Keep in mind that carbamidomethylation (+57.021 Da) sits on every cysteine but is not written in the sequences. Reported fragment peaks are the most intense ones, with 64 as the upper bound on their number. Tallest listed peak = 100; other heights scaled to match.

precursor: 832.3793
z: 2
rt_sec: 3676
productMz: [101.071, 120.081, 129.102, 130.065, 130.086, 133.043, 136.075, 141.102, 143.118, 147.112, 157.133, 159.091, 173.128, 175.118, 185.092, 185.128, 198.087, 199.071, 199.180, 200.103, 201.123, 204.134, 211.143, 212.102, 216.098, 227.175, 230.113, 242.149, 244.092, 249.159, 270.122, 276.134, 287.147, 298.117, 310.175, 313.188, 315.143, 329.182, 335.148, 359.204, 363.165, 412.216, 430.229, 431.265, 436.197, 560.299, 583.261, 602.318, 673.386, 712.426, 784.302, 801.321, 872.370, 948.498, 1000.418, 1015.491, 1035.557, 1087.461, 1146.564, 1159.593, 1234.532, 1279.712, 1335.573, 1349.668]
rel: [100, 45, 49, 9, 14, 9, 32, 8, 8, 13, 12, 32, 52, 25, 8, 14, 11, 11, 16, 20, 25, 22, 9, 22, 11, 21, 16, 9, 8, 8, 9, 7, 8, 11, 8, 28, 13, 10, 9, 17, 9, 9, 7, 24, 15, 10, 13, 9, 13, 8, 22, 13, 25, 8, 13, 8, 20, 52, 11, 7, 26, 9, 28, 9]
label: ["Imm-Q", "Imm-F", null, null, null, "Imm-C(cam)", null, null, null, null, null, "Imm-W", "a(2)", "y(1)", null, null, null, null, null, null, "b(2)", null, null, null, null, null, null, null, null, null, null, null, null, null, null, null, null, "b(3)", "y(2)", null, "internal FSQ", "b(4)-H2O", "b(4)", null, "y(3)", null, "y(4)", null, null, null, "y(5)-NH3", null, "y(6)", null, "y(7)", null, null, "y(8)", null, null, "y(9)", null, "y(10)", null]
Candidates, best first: {"SLQTFSQAW(diox)FTCR": "90%"}
Mods: dioxidation on W9
Molecular formula: C73H106N20O23S
Error: -1.2 ppm
Explained intensity: 47%
Backbone bonds with an ion: 10 of 12
Source protein: Bone marrow proteoglycan (PRG2, P13727)
Protein's organism: Homo sapiens
Precursor neutral mass: 1662.744 Da

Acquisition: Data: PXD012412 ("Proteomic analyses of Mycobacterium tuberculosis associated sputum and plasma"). Species listed for the study: Mycobacterium tuberculosis and Homo sapiens. Conditions of this sample: extract: FASP tryptic digest. The proteins had been digested by trypsin. Peptides were fragmented with HCD and the spectra were recorded on Q Exactive.